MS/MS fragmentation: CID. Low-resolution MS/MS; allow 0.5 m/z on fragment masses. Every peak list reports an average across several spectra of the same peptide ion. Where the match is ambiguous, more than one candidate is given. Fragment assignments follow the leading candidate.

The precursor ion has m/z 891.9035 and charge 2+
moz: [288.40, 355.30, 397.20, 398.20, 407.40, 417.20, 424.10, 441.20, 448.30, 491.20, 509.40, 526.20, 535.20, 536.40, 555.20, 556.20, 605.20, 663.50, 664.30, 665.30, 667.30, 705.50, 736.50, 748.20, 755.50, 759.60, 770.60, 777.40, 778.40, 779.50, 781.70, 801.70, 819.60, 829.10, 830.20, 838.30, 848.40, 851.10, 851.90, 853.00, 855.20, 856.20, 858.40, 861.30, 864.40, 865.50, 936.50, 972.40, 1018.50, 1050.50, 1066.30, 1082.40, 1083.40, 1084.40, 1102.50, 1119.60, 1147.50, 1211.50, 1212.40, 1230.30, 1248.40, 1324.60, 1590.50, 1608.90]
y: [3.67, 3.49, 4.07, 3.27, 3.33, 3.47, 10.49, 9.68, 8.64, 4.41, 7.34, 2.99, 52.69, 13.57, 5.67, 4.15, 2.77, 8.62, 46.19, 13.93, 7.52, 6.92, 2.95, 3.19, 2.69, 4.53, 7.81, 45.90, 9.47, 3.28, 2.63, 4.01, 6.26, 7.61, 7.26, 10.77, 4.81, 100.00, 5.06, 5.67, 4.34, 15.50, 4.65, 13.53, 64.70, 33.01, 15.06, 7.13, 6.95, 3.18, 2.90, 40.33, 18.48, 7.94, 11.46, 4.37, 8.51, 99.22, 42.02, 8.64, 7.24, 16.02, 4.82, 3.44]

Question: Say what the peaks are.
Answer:
- y3 +C(cam)IR, 448.30
- y4 +S, 535.20
- y5 +E, 664.30
- y6 +L, 777.40
- y7 +S, 864.40
- y9 +M(ox)A, 1082.40
- y10 +E, 1211.50
- y11 +I, 1324.60
- b7, 848.40
- b10 +ASL, 1119.60
- b11 +E, 1248.40
- b4-H2O, 441.20
- b5-NH3, 555.20
- b10-NH3, 1102.50
- y5 isotope, 665.30
- y6 isotope, 778.40
- y7 isotope, 865.50
- y9 isotope, 1083.40
- y10 isotope, 1212.40

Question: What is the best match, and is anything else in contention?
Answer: QDNTIEM(ox)ASLESC(cam)IR (confidence 99%)

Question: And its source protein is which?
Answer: Glutamine--tRNA ligase (glnS, P00962), residues 319 to 333.

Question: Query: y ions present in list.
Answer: y3, y4, y5, y6, y7, y9, y10 and y11.